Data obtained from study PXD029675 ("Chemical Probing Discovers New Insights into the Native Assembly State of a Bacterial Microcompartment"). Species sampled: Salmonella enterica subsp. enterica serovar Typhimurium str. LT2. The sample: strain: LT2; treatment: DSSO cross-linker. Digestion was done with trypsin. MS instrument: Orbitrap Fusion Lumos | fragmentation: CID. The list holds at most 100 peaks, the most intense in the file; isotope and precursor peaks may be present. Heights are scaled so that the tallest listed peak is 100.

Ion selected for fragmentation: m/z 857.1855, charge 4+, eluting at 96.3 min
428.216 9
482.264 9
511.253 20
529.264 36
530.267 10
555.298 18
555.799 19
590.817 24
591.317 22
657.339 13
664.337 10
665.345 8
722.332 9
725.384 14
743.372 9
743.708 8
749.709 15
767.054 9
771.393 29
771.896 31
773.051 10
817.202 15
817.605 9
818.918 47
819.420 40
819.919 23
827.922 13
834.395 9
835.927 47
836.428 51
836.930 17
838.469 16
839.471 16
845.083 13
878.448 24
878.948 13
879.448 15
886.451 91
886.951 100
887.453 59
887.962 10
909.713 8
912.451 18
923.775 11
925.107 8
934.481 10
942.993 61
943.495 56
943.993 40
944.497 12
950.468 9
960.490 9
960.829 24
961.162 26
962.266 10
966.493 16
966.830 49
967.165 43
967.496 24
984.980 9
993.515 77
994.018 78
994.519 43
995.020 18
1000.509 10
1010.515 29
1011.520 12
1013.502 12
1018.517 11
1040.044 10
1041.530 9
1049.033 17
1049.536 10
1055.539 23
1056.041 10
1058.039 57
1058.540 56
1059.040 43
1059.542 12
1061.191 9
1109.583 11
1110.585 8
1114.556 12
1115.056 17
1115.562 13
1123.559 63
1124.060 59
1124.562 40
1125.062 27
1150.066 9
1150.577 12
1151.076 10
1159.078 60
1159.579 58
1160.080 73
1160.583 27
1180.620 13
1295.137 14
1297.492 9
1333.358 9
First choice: INEATPVIGDVAMETITETIITESTMIGHNPK
Estimated probability: 90%
Alternatives: n/a
Molecular formula: C147H245N37O52S2; Calculated mass: 3424.7106 Da; Precursor error: +0.7 ppm; Share of listed intensity explained: 72%; Backbone bonds with an ion: 13 of 31; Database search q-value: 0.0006; Neutral mass: 3424.713 Da
Matched peaks:
| m/z | ion |
|---|---|
| 886.951 | y16^2+ isotope |
| 886.451 | y16^2+ |
| 994.018 | y18^2+ isotope |
| 993.515 | y18^2+ |
| 1160.080 | y21^2+ 2nd isotope |
| 1123.559 | y20^2+ |
| 942.993 | y17^2+ |
| 1159.078 | y21^2+ |
| 887.453 | y16^2+ 2nd isotope |
| 1124.060 | y20^2+ isotope |
| 1159.579 | y21^2+ isotope |
| 1058.039 | y19^2+ |
| 943.495 | y17^2+ isotope |
| 1058.540 | y19^2+ isotope |
| 836.428 | y15^2+ isotope |
| 966.830 | y27^3+ isotope |
| 835.927 | y15^2+ |
| 967.165 | y27^3+ 2nd isotope |
| 1059.040 | y19^2+ 2nd isotope |
| 994.519 | y18^2+ 2nd isotope |
| 943.993 | y17^2+ 2nd isotope |
| 1124.562 | y20^2+ 2nd isotope |
| 529.264 | b5 |
| 1010.515 | b10 |
| 1160.583 | y21^2+ 3rd isotope |
| 1125.062 | y20^2+ 3rd isotope |
| 967.496 | y27^3+ 3rd isotope |
| 511.253 | b5-H2O |
| 995.020 | y18^2+ 3rd isotope |
| 1049.033 | y19-H2O^2+ |
| 836.930 | y15^2+ 2nd isotope |
| 1115.056 | y20-H2O^2+ isotope |
| 966.493 | y27^3+ |
| 839.471 | b8 isotope |
| 838.469 | b8 |
| 725.384 | b7 |
| 1115.562 | y20-H2O^2+ 2nd isotope |
| 1180.620 | b12 |
| 1150.577 | y21-H2O^2+ isotope |
| 1059.542 | y19^2+ 3rd isotope |
| 1114.556 | y20-H2O^2+ |
| 944.497 | y17^2+ 3rd isotope |
| 1011.520 | b10 isotope |
| 1109.583 | b11 |
| 887.962 | y16^2+ 3rd isotope |
| 1049.536 | y19-H2O^2+ isotope |
| 530.267 | b5 isotope |
| 664.337 | y12^2+ |
| 934.481 | y17-NH3^2+ |
| 1151.076 | y21-H2O^2+ 2nd isotope |
| 773.051 | y21^3+ |
| 482.264 | int(PVIGD) |
| 1150.066 | y21-H2O^2+ |
| 428.216 | b4 |
| 1110.585 | b11 isotope |